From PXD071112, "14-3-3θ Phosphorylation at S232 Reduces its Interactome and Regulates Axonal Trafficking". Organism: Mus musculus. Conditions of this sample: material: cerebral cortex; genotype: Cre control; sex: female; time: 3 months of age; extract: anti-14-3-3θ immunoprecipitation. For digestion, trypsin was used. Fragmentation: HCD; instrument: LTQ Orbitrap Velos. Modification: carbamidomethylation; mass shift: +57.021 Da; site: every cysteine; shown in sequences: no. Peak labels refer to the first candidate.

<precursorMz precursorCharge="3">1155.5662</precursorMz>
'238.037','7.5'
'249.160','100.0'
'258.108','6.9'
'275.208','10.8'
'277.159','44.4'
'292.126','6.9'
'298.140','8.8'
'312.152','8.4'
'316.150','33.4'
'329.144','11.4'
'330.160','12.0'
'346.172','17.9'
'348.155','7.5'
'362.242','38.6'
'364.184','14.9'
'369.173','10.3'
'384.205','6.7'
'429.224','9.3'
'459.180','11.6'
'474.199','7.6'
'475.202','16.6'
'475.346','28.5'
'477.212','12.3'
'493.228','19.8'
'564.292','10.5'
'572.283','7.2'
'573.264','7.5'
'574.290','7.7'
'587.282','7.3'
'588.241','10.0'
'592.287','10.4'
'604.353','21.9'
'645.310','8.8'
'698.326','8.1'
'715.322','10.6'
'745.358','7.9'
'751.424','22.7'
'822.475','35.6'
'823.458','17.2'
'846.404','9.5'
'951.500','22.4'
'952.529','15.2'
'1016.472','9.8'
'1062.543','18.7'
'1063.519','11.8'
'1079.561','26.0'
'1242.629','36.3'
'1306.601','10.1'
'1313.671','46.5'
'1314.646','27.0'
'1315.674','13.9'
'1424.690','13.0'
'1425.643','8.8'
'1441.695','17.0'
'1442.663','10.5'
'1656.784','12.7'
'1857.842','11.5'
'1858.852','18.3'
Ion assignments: 275.21 is y2 | 362.24 is y3 | 751.42 is y6 | 822.48 is y7 | 951.50 is y8 | 1079.56 is y9 | 1242.63 is y10 | 1313.67 is y11 | 1063.52 is y29^3 | 277.16 is b2 | 364.18 is b3 | 493.23 is b4 | 592.29 is b5 | 1062.54 is y9-NH3 | 1424.69 is y12-NH3 | 346.17 is b3-H2O | 574.29 is b5-H2O | 645.31 is b12-NH3^2 | 249.16 is a2 | 258.11 is internal QE | 292.13 is internal YQ | 298.14 is internal SEV-H2O | 316.15 is internal SEV | 329.14 is internal QEA | 348.16 is internal EAF
Shortlist:
#1 YLSEVASGENKQTTVSNSQQAYQEAFEISKK, probability 0.90
PTMs: none; Protein's organism: Mus musculus; Measured neutral mass: 3463.677 Da; Order not shown by the fragments: Y1-L2, A6-Q20, F26-I28